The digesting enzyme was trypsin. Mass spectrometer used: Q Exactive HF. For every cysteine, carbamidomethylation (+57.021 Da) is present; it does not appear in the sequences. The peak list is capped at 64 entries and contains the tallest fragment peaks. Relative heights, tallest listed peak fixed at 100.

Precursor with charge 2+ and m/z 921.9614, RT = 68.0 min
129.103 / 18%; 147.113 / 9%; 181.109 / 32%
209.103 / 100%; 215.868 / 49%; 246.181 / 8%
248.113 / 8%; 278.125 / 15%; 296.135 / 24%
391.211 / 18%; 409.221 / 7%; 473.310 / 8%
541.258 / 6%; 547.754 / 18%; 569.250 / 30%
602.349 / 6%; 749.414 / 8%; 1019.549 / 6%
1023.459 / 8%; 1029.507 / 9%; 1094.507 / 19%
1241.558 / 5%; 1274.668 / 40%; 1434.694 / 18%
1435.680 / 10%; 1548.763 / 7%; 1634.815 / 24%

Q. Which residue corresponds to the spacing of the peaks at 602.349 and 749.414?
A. The gap is 147.065, which matches phenylalanine (F), residue mass 147.068.

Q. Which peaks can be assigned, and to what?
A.
147.113	y1 +K
246.181	y2 +V
473.310	y4 +NL
602.349	y5 +E
749.414	y6 +F
1019.549	y9 +AQA
1274.668	y12 +PAS
1434.694	y13 +C
1634.815	y15 +SI
209.103	b2 +HA
296.135	b3 +S
409.221	b4 +I
569.250	b5 +C
1023.459	b10
1094.507	b11 +A
547.754	b11^2
1241.558	b12 +F
129.103	y1-H2O
278.125	b3-H2O
391.211	b4-H2O
181.109	a2

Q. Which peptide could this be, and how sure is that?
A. HASICPASAQAFENLVK
Posterior probability: 0.99

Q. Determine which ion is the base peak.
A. Assignment for m/z 209.103: b2, i.e. the first 2 residues (HA), charge 1+.

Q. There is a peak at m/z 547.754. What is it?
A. The signal at m/z 547.754 is annotated b11^2: the first 11 residues (HASICPASAQA), charge 2+.